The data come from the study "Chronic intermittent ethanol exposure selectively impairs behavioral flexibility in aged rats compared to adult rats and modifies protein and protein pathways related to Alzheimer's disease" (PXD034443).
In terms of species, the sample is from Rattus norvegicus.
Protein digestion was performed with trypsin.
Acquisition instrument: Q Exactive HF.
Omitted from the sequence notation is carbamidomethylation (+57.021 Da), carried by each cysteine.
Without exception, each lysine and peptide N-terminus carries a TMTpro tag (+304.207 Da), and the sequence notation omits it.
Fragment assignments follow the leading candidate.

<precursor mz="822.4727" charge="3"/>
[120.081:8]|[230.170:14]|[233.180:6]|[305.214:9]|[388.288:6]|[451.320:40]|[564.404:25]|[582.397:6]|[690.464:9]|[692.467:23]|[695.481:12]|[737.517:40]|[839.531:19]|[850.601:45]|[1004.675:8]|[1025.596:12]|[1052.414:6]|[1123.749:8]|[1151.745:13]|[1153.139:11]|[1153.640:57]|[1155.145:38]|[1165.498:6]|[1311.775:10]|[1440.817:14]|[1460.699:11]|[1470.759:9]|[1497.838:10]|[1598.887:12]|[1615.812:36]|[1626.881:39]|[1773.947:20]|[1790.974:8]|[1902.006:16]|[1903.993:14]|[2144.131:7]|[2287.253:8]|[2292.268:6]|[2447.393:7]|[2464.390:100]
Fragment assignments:
y1 451.320
y2 564.404
y3 692.467
y4 839.531
y6 1025.596
y11 1615.812
b1 737.517
b2 850.601
b4 1004.675
b5 1151.745
b6 1311.775
b7 1440.817
b8 1497.838
b9 1626.881
b10 1773.947
b11 1902.006
a5 1123.749
a9 1598.887
Imm-F 120.081
tag ion 305.214
Top hit: KIPGFCEGEFQIK
Estimated confidence: 99%
Calculated monoisotopic mass: 2464.3970 Da; Mass error: -0.3 ppm; Bonds covered: 11 of 12; Protein: Serine incorporator 3 (Serinc3, Q5U2V2); Residues: 67-79; Organism: Rattus norvegicus; Order not fixed by the main ion series: P3-G4